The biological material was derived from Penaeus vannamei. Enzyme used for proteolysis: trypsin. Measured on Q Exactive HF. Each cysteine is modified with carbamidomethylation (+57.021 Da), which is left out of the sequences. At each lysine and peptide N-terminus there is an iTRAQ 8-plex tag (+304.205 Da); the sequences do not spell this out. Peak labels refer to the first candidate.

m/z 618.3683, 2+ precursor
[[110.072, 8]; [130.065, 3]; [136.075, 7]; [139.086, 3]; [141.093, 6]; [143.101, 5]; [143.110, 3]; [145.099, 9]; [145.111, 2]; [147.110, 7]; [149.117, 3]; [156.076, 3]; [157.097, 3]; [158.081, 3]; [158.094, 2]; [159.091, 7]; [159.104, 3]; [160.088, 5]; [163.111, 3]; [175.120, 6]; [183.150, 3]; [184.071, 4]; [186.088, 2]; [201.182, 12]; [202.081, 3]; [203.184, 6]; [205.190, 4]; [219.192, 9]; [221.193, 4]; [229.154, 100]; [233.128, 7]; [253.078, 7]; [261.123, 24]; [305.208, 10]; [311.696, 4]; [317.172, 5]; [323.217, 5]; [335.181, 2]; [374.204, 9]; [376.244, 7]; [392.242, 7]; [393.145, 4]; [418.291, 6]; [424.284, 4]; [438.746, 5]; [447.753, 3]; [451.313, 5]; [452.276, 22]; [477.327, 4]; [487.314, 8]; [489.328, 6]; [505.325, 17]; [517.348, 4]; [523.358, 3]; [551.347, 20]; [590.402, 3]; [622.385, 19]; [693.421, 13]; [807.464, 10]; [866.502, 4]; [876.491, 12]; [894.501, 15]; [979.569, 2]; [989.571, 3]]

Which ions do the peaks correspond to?
229.154 y2 +PL | 452.276 b1 +F | 551.347 b2 +V | 622.385 b3 +A | 693.421 b4 +A | 807.464 b5 +N | 894.501 b6 +S | 876.491 b6-H2O | 989.571 b7-H2O | 424.284 a1 | 523.358 a2 | 866.502 a6 | 184.071 internal NS-H2O | 186.088 internal AN | 202.081 internal NS

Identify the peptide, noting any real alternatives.
FVAANSLPL
Probability: 0.99

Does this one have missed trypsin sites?
The peptide contains none.